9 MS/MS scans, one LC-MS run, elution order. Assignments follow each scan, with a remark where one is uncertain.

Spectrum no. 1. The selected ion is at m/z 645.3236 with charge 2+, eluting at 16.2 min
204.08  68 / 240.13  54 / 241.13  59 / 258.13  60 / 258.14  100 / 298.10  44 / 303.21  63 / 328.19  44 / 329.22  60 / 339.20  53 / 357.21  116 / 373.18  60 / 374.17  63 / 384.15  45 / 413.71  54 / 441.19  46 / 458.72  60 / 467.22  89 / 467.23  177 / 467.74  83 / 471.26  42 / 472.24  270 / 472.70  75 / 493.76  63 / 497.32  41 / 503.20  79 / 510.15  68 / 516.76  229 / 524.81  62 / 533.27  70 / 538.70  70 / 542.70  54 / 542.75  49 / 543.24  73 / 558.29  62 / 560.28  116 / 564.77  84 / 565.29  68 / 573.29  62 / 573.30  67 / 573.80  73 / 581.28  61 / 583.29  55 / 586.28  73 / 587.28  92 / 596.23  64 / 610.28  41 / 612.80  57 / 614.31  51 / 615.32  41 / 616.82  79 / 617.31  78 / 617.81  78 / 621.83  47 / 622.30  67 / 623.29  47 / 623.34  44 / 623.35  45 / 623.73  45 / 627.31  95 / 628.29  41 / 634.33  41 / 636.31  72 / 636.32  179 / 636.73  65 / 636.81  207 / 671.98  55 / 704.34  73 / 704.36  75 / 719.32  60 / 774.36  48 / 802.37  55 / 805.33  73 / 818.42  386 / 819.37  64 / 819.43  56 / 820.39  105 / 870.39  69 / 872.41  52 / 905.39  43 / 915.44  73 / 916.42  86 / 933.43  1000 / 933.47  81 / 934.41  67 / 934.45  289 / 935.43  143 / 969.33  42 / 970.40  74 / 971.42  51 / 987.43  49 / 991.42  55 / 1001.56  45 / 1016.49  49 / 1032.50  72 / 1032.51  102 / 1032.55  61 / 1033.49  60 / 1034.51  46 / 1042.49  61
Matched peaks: none made
First choice: unassigned

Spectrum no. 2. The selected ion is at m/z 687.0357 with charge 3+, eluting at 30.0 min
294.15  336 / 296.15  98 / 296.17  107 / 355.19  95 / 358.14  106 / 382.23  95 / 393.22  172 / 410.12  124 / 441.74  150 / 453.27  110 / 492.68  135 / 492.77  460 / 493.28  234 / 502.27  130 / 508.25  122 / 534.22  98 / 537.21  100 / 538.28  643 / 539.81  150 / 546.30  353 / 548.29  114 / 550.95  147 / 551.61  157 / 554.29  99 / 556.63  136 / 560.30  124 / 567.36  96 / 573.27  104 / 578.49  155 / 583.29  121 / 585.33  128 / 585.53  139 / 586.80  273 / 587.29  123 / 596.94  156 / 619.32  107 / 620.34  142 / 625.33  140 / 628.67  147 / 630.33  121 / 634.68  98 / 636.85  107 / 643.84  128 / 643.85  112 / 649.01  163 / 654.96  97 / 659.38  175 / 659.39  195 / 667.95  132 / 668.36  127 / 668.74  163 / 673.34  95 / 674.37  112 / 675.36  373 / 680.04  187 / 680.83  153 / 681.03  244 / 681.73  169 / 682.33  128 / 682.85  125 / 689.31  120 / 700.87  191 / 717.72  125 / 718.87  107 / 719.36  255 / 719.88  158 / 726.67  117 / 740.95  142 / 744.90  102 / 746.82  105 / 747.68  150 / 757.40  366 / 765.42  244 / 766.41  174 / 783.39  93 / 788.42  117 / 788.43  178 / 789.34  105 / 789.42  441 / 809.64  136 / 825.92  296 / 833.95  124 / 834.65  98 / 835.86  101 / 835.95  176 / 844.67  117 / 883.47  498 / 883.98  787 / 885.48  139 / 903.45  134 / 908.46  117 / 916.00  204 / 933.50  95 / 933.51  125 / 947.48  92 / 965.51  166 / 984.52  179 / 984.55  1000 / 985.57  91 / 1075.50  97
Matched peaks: 546.30 -> y6; 659.38 -> y7 +I; 788.42 -> y8 +E; 984.55 -> y10 +PV; 492.77 -> y10++; 585.33 -> y12++ +GK; 765.42 -> y16++; 833.95 -> y17++ +H; 883.47 -> y18++ +V; 294.15 -> b3 +GHV; 393.22 -> b4 +V; 538.28 -> b11++; 586.80 -> b12++ +P; 700.87 -> b14++ +VE; 757.40 -> b15++ +I; 668.36 -> b7-H2O; 681.03 -> prec-H2O+++; 883.98 -> y18++ 13C
First choice: GHVVHGVCTGKPVEIGGSLGR, probability 0.90
Molecular formula: C88H147N29O26S; Calculated monoisotopic mass: 2058.0793 Da; Bonds covered: 9 of 20; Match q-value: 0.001; Order taken from the database: G1-V3, G6-T9, G10-K11, G16-R21

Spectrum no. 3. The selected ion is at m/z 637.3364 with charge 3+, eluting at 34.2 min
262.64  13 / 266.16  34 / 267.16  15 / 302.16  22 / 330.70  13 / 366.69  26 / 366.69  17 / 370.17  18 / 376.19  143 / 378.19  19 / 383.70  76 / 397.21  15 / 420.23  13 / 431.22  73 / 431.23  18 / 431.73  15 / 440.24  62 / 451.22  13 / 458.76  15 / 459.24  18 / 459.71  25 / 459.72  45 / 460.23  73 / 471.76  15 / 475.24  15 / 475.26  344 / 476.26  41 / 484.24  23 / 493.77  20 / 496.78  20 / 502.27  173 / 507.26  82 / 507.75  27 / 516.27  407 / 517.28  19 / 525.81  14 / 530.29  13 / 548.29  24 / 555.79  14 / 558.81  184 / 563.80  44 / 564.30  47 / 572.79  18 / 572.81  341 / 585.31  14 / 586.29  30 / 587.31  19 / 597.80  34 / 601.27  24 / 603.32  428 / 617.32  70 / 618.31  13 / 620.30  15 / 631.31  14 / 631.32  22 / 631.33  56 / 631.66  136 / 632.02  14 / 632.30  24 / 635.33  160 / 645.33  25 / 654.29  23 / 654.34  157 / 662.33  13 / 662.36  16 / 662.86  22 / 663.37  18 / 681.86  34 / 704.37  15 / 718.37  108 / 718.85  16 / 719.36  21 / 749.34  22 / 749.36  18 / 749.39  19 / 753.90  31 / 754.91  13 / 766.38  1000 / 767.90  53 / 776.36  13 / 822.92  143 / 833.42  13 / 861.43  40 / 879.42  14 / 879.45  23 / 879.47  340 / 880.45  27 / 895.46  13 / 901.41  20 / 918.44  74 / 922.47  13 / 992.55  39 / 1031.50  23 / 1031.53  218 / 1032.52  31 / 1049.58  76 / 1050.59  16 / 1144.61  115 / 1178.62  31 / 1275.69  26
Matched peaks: none made
First choice: none found

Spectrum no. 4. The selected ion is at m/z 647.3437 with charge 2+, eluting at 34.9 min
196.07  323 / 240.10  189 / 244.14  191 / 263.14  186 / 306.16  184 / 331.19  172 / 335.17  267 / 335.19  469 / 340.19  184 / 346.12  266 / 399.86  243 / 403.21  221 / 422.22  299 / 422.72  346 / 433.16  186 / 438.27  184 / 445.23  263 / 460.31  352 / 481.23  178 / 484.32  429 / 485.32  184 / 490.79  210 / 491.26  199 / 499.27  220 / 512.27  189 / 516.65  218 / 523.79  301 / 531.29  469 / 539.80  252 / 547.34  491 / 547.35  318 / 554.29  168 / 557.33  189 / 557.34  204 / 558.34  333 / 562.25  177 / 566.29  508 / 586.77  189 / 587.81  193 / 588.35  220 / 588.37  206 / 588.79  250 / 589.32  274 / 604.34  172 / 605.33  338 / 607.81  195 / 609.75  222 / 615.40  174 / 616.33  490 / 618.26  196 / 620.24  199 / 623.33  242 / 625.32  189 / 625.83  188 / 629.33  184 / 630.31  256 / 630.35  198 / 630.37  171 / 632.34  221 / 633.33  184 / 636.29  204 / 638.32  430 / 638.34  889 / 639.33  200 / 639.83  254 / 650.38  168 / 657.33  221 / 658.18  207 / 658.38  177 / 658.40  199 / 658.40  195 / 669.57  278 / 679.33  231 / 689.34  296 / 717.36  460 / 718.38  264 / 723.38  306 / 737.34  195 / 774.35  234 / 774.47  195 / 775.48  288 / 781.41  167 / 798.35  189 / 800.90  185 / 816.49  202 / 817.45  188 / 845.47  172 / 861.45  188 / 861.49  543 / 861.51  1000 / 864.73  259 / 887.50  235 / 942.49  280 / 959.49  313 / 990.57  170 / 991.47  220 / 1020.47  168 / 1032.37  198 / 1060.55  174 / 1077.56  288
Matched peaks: 335.19 -> y3 +TSK; 636.29 -> y5 +WD; 737.34 -> y6 +T; 244.14 -> b2 +SR; 557.34 -> b5 +ISI; 658.38 -> b6 +T; 959.49 -> b8 +WD; 1060.55 -> b9 +T; 340.19 -> b3-NH3; 638.34 -> prec-H2O++
First choice: SRISITWDTSK, probability 0.40

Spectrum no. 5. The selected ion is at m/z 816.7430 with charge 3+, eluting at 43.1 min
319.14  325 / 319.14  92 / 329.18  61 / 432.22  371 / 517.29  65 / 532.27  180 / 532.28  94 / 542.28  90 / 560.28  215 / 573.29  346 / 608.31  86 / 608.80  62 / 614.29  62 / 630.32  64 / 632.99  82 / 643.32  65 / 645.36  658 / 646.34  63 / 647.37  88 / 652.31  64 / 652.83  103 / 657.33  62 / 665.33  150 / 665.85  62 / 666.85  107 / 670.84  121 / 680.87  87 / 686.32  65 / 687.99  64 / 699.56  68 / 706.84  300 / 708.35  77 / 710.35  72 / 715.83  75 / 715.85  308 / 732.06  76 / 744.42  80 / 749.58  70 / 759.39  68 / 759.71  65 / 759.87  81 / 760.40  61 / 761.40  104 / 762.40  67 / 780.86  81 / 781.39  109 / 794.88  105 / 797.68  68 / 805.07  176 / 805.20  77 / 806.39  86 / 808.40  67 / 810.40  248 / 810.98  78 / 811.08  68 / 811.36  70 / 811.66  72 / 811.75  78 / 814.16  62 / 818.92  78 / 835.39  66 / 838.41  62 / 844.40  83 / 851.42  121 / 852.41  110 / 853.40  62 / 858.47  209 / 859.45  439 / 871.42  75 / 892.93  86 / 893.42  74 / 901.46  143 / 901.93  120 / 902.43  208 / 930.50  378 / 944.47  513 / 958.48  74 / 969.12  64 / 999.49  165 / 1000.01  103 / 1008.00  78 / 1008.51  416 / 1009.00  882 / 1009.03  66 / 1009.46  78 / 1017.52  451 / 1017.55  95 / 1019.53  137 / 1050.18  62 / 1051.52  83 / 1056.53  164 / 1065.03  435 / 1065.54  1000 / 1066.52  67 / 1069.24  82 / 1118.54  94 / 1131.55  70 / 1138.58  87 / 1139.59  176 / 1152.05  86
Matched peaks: 646.34 -> y6; 859.45 -> y8 +NV; 930.50 -> y9 +A; 1017.52 -> y10 +S; 573.29 -> y11++ +Q; 665.33 -> y13++ +PS; 844.40 -> y16++ +KDD; 944.47 -> y18++ +SL; 1008.51 -> y19++ +Q; 1065.03 -> y20++ +I; 1138.58 -> y21++ +F; 759.39 -> y21+++; 319.14 -> b3 +NGF; 432.22 -> b4 +I; 560.28 -> b5 +Q; 760.40 -> b7 +SL; 1118.54 -> b10 +KDD; 608.31 -> b11++ +P; 715.85 -> b13++ +SQ; 794.88 -> b15++ +SA; 901.46 -> b17++ +NV; 835.39 -> y16-H2O++; 999.49 -> y19-H2O++; 1056.53 -> y20-NH3++; 706.84 -> b13-H2O++; 892.93 -> b17-NH3++; 810.40 -> prec-H2O+++; 761.40 -> b7 13C; 1065.54 -> y20++ 13C
First choice: NGFIQSLKDDPSQSANVLGEAQ[+0.9840]K as its M+1 isotope, probability 0.85
Molecular formula: C104H167N29O39; Calculated monoisotopic mass: 2446.1976 Da; Bonds covered: 12 of 22; Order taken from the database: N1-G2, S6-L7, K8-D10, N16-V17, L18-K23

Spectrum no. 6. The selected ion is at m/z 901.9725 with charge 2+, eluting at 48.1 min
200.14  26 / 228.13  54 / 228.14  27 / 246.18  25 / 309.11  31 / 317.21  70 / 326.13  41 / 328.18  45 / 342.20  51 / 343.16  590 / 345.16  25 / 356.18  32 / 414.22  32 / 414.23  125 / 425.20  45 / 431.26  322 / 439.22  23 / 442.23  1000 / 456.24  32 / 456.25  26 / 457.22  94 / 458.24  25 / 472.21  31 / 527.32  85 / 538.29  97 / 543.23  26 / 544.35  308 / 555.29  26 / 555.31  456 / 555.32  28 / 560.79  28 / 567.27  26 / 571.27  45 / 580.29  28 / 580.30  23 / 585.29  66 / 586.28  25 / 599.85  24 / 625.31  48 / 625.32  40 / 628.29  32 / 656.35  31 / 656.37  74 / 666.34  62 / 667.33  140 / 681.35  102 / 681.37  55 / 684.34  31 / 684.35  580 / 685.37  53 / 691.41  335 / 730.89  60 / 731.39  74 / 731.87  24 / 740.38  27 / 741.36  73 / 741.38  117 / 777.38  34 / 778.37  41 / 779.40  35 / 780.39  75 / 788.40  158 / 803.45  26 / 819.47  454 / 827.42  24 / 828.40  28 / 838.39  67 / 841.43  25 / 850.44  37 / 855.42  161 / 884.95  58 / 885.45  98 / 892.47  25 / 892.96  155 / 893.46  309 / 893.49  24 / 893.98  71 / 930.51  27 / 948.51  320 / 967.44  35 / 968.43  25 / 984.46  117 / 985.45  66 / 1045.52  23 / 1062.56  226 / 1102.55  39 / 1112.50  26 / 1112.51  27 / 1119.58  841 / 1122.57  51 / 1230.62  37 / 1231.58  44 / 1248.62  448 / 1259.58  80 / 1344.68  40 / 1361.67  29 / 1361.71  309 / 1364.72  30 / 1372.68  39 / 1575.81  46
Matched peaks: none made
First choice: no peptide assigned

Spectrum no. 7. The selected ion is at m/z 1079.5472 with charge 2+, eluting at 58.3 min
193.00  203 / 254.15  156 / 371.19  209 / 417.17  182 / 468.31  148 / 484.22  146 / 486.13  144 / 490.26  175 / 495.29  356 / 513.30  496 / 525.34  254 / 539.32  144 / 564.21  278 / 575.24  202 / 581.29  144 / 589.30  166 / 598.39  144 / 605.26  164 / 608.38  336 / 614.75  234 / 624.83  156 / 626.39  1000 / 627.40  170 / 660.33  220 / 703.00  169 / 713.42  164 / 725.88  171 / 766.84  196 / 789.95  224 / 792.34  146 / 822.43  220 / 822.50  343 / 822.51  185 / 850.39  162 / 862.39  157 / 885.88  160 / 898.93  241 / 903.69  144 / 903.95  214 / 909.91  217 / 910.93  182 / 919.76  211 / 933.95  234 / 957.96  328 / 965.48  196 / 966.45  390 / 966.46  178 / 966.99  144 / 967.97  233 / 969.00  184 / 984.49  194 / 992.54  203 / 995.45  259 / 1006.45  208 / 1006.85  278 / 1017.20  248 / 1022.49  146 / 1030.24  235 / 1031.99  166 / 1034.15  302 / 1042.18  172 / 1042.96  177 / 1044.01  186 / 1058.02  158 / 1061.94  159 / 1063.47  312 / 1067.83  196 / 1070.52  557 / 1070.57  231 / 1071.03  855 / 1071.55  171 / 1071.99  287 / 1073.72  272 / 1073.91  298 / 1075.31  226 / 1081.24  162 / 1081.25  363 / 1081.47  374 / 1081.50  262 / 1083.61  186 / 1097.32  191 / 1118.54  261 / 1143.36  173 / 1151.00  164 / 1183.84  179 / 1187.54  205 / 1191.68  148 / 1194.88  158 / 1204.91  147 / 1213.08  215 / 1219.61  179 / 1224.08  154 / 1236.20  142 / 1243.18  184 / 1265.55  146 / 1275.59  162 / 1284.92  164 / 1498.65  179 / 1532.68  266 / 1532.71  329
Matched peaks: 589.30 -> y5; 660.33 -> y6 +A; 1532.68 -> y14; 766.84 -> y14++; 909.91 -> y17++ +QGT; 966.45 -> y18++ +L; 468.31 -> b4; 525.34 -> b5 +G; 626.39 -> b6 +T; 822.51 -> b8 +PV; 608.38 -> b6-H2O; 598.39 -> a6; 1070.52 -> prec-H2O++; 1071.03 -> prec-NH3++
First choice: ILLQGTPVAQ[+0.9840]MTEDAIDGER, probability 0.40

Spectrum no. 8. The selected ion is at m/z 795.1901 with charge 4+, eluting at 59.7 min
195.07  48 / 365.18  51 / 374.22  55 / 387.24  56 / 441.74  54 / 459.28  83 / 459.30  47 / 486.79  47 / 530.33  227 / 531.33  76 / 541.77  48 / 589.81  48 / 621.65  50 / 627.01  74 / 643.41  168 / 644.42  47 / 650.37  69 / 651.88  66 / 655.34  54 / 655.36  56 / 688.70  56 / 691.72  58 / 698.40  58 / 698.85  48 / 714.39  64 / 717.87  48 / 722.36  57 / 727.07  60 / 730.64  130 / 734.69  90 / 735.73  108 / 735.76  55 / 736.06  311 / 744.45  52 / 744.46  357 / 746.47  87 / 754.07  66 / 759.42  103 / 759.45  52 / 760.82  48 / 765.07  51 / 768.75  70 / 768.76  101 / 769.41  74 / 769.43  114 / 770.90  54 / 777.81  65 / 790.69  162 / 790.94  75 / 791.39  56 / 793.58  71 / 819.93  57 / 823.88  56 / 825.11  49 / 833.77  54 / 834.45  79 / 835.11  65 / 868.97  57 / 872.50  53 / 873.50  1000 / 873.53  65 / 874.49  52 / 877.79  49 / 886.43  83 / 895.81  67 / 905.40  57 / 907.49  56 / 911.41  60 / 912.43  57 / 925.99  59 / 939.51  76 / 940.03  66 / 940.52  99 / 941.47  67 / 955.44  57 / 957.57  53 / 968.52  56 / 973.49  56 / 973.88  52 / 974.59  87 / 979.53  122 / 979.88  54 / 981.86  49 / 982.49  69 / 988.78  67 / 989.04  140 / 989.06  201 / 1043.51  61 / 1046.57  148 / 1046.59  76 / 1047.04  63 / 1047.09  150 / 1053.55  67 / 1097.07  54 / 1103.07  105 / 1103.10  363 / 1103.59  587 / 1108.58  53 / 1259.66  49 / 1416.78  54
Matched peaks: 459.30 -> y4; 530.33 -> y5 +A; 643.41 -> y6 +I; 744.46 -> y7 +T; 873.50 -> y8 +E; 486.79 -> y9++ +V; 979.53 -> y27+++; 655.36 -> b12++; 790.94 -> b14++ +DR; 939.51 -> b17++ +PTV; 989.04 -> b18++ +V; 1046.57 -> b19++ +N[+0.9840]; 1103.59 -> b20++ +N; 736.06 -> b20+++; 868.97 -> y16-NH3++; 925.99 -> y17-H2O++; 1259.66 -> b23-NH3++; 790.69 -> prec-H2O++++
First choice: IKPPYPAVSGLWDRPTVVN[+0.9840]NVETIAQLAK, probability 0.65 or IKPPYPAVSGLWDRPTVVNNVETIAQLAK as its M+1 isotope, probability 0.20 or IKPPYPAVSGLWDRPTVVNN[+0.9840]VETIAQLAK, probability 0.05

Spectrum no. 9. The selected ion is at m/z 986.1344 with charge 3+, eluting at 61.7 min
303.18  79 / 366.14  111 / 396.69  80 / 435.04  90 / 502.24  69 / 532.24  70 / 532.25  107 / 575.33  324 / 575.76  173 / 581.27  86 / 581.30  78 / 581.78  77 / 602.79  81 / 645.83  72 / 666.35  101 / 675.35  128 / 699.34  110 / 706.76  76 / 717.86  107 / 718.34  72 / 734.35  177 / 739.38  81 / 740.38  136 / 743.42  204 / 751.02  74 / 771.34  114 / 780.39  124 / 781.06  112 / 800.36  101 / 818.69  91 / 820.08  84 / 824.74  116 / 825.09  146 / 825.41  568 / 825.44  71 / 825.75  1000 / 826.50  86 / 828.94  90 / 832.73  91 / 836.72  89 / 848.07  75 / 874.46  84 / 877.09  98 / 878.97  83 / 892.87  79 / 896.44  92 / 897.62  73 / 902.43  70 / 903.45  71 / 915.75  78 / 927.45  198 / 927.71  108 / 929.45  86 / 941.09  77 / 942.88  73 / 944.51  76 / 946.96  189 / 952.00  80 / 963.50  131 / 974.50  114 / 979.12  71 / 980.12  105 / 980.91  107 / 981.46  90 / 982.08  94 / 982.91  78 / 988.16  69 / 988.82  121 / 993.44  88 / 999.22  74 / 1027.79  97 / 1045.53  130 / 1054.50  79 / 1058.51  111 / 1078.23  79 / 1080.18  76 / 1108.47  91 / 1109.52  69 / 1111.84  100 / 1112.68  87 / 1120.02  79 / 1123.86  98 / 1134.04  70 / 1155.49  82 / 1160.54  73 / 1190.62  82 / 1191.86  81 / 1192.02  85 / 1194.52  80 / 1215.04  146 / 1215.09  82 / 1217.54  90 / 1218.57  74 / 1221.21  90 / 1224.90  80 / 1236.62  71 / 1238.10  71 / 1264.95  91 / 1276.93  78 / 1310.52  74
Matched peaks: 575.33 -> y5; 743.42 -> y7 +PA; 903.45 -> y8 +C[+57.0215]; 532.25 -> y9++ +C[+57.0215]; 575.76 -> y10++ +S; 946.96 -> b17++; 1155.49 -> b20++ +C[+57.0215]C[+57.0215]P; 929.45 -> b8-NH3; 980.12 -> prec-NH3+++
First choice: TLFDELNIKVDEMEGASC[+57.0215]C[+57.0215]PAPGVFR as its M+1 isotope, probability 0.60

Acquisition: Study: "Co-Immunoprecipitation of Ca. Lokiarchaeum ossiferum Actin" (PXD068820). The sample analysed here came from Candidatus Lokiarchaeum ossiferum. The study asks which proteins interact with the archaeal actin homologue (Lokiactin) in the Asgard archaeon Candidatus Lokiarchaeum ossiferum, as part of work on actin-dependent protrusion dynamics and crawling motility. Formaldehyde-crosslinked enrichment cultures were lysed, and Lokiactin complexes were immunoprecipitated with an anti-Lokiactin antibody, with IgG beads as the negative control, in replicate pull-downs. Enzyme used for proteolysis: trypsin. The measurements were made on timsTOF HT.